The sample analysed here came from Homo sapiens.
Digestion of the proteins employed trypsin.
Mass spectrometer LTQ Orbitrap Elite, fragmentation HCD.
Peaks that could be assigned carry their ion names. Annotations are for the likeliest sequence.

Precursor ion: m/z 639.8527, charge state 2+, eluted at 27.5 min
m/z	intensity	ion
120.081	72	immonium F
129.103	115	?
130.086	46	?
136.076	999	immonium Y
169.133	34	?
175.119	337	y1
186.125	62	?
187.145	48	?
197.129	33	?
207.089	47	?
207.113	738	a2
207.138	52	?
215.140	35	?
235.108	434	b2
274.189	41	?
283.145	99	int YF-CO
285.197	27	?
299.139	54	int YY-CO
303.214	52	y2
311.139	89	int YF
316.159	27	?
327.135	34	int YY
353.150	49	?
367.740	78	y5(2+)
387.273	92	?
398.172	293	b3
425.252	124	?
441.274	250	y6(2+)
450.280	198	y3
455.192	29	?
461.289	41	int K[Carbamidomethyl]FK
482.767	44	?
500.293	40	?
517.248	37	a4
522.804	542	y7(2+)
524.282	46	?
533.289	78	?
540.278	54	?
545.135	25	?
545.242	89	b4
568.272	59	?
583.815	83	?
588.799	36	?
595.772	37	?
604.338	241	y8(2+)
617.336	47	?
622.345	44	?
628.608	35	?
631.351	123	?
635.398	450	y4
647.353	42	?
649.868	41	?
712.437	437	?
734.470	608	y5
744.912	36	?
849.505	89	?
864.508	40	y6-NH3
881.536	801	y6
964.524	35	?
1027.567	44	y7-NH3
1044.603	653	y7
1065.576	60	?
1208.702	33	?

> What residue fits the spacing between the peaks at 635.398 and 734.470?
A difference of 99.072 is observed; it matches valine (V), residue mass 99.068.

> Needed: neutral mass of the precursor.
The m/z less the proton mass (1.00728), all multiplied by 2, is 1277.691 Da.

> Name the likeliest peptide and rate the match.
AYYFVK[Carbamidomethyl]FKR, good, 90%

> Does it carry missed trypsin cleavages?
The enzyme failed to cut after K8, giving a count of 1.

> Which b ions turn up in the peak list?
b2, b3 and b4.

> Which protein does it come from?
Cyclic GMP-AMP synthase (CGAS, Q8N884), residues 247 to 255.

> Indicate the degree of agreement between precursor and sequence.
-1.0 ppm, based on a calculated m/z of 639.8533.